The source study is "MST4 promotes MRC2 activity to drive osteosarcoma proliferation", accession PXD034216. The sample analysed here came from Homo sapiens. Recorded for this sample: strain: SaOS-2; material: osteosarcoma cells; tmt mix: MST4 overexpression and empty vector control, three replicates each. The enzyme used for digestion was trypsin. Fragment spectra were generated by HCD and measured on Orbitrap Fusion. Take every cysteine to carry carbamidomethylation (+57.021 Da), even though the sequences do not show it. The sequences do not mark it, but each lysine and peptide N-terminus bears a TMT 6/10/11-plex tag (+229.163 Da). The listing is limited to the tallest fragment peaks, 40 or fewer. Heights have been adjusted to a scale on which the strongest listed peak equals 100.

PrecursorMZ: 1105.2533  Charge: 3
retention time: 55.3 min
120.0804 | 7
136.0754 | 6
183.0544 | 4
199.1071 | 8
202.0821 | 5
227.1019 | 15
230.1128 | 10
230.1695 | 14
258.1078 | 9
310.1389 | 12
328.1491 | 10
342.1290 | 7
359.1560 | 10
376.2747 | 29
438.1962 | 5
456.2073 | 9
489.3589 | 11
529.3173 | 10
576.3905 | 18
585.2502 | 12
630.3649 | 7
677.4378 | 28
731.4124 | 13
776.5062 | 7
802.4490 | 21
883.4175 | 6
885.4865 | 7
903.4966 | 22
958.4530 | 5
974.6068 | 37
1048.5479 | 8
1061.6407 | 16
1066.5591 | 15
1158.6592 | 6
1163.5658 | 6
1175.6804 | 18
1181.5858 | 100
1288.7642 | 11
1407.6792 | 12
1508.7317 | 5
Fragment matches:
y1	376.27
y2	489.36
y3	576.39
y4	677.44
y5	776.51
y7	974.61
y8	1061.64
y9	1175.68
y10	1288.76
b3	529.32
b4	630.36
b5	731.41
b6	802.45
b7	903.50
b8	1066.56
b9	1181.59
b11	1407.68
b12	1508.73
y9-NH3	1158.66
b7-H2O	885.49
b8-H2O	1048.55
b9-H2O	1163.57
internal PT	199.11
internal NS	202.08
internal PE	227.10
internal TQ	230.11
internal QE	258.11
internal PET-H2O	310.14
internal PET	328.15
internal DPE	342.13
internal ETQ	359.16
internal PETQ	456.21
internal PETQE	585.25
imm F	120.08
imm Y	136.08
intact tag	230.17
Top candidate: GLETTATYDPETQEFILNSPTVTSIK
How sure: secure, 99%
PTMs: only the fixed ones
Elemental formula: C142[13C]8H239N31[15N]2O50
Explained intensity: 96%
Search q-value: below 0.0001
Source protein: Peroxisomal acyl-coenzyme A oxidase 1 (ACOX1, Q15067)
Protein positions: 149-174
Observed mass: 3312.738 Da
Order not fixed by the main ion series: G1-E3, P10-E11, Q13-I16, P20-T21